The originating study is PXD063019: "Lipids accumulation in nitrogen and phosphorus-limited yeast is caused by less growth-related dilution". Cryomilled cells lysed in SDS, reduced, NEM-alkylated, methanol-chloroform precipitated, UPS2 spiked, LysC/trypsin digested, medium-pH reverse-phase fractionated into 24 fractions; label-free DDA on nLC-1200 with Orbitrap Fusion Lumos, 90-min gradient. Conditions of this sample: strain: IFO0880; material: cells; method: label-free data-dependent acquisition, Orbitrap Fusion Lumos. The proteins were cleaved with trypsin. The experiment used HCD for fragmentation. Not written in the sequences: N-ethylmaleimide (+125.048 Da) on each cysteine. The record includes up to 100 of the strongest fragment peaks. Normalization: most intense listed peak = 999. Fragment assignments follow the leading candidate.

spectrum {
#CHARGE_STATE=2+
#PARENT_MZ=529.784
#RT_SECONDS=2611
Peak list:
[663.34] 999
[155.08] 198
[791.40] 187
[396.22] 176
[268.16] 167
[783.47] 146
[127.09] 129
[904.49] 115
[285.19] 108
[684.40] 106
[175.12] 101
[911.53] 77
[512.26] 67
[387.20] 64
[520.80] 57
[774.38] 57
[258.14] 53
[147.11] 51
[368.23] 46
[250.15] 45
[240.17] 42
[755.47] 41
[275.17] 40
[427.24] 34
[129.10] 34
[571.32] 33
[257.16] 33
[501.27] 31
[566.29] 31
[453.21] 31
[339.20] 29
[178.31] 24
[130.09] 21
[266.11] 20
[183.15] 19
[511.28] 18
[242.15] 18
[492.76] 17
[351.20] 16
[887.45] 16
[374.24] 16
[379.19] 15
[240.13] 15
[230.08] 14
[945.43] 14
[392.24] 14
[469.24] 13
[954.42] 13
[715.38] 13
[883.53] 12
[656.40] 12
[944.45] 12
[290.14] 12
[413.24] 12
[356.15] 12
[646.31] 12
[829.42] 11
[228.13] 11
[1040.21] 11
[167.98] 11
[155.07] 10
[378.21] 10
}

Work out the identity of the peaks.
y(1)	175.12
y(2)	290.14
y(3)	453.21
y(4)	566.29
y(5)	663.34
y(6)	791.40
y(7)	904.49
y(8)++	501.27
b(2)	155.08
b(3)	268.16
b(4)	396.22
y(5)-NH3	646.31
y(6)-NH3	774.38
y(6)-H2O++	387.20
y(7)-NH3	887.45
y(8)-NH3++	492.76
b(3)-H2O	250.15
b(4)-H2O	378.21
b(4)-NH3	379.19
a(2)	127.09
a(3)	240.17
a(4)	368.23
int(LQ)	242.15
int(PLQ)	339.20

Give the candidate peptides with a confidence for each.
GPLQPIYDR
Confidence: 99%